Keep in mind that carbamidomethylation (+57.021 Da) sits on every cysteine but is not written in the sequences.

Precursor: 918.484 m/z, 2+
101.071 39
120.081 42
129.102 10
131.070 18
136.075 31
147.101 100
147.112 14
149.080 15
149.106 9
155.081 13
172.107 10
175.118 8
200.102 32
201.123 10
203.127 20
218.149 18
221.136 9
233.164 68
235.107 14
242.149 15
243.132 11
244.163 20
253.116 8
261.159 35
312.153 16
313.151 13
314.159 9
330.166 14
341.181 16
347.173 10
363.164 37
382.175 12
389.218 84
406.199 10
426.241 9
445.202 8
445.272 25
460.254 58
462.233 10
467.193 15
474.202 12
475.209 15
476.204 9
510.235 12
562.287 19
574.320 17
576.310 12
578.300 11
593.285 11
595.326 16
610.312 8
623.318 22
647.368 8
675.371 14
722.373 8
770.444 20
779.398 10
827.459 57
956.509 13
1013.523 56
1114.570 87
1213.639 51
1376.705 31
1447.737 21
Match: FIQAYVTGEGPVENLAK
Confidence: near certain
Alternatives: -
Share of listed intensity explained: 67%
Cleavages seen: 13 of 16
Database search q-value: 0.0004
Neutral mass: 1834.953 Da
Specificity: one end was not made by the enzyme
Identified fragments:
147.112,y(1)
218.149,y(2)
445.272,y(4)
574.320,y(5)
770.444,y(7)
827.459,y(8)
956.509,y(9)
1013.523,y(10)
1114.570,y(11)
1213.639,y(12)
1376.705,y(13)
1447.737,y(14)
261.159,b(2)
389.218,b(3)
460.254,b(4)
623.318,b(5)
129.102,y(1)-18
201.123,y(2)-17
779.398,y(15)-18^2+
233.164,a(2)
595.326,a(5)
155.081,int(GP)
172.107,int(QA-28)
200.102,int(QA)
235.107,int(AY)
242.149,int(IQ)
363.164,int(QAY)
462.233,int(QAYV)
101.071,Q immonium
120.081,F immonium
136.075,Y immonium

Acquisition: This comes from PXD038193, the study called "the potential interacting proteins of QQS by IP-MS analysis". The sample comes from Arabidopsis thaliana. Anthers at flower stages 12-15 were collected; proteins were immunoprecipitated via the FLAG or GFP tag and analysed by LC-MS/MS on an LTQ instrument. The sample: material: anthers; time: flower stage 12-15; genotype: QQS overexpression (35S:QQS-GFP); extract: anti-GFP immunoprecipitation. Protease for the digest: trypsin. Instrument: LTQ, HCD.